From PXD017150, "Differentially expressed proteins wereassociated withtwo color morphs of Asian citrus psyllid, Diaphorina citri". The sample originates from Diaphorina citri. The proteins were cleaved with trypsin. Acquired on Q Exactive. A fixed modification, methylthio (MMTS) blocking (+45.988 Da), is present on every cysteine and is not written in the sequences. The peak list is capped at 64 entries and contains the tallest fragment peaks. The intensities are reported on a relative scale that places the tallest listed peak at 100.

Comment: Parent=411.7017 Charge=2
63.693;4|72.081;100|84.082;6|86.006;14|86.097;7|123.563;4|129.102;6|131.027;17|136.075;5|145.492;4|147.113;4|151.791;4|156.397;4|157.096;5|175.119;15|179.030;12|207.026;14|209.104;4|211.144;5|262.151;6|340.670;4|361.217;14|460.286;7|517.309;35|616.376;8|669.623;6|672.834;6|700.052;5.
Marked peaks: 175.119 (y1 +R), 262.151 (y2 +S), 361.217 (y3 +V), 460.286 (y4 +V), 517.309 (y5 +G), 616.376 (y6 +V), 207.026 (b2 +GC), 179.030 (a2), 129.102 (VG-CO internal), 157.096 (VG internal), 72.081 (Imm-V)
Potential peptides:
- GCVGVVSR - 0.99
PTMs: only the fixed ones
Chemical formula: C32H59N11O10S2
Precursor error: +0.1 ppm
Share of listed intensity explained: 68%
Bonds covered: 6 of 7
Neutral mass: 821.389 Da
Stretches of unproven order: G1-C2